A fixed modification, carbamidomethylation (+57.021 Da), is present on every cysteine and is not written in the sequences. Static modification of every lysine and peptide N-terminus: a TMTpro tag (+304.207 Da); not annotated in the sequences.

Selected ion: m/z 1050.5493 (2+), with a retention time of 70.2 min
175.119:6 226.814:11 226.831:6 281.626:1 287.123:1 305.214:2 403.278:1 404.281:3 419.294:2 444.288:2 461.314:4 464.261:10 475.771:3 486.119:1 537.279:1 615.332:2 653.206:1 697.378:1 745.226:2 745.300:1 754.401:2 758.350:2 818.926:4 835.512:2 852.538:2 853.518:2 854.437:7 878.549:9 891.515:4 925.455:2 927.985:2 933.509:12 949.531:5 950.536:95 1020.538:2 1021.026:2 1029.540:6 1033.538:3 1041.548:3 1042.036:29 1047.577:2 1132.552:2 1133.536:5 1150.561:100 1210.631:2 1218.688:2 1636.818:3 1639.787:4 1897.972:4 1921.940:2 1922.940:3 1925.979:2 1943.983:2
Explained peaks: 175.119 y1 +R; 464.261 y4 +AFA; 925.455 y8; 1150.561 y10 +PQ; 1639.787 y14; 461.314 b1 +R; 835.512 b4 +FLN; 950.536 b5 +D; 1047.577 b6 +P; 697.378 b9 2+ +QAF; 754.401 b10 2+ +N; 1636.818 b11 +E; 818.926 b11 2+; 854.437 b12 2+ +A; 927.985 b13 2+ +F; 1925.979 b14 +A; 1132.552 y10-H2O; 1133.536 y10-NH3; 933.509 b5-NH3; 615.332 b8-NH3 2+; 1041.548 precursor-H2O 2+; 1042.036 precursor-NH3 2+; 305.214 cleaved tag
First choice: RFLNDPQAFNEAFAR, probability 0.99
Elemental formula: C89[13C]7H143N25[15N]2O26 | Calculated mass: 2099.0873 Da | Error: -1.6 ppm | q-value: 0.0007

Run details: Proteins were cut into peptides with trypsin. MS/MS acquired on Orbitrap Fusion Lumos.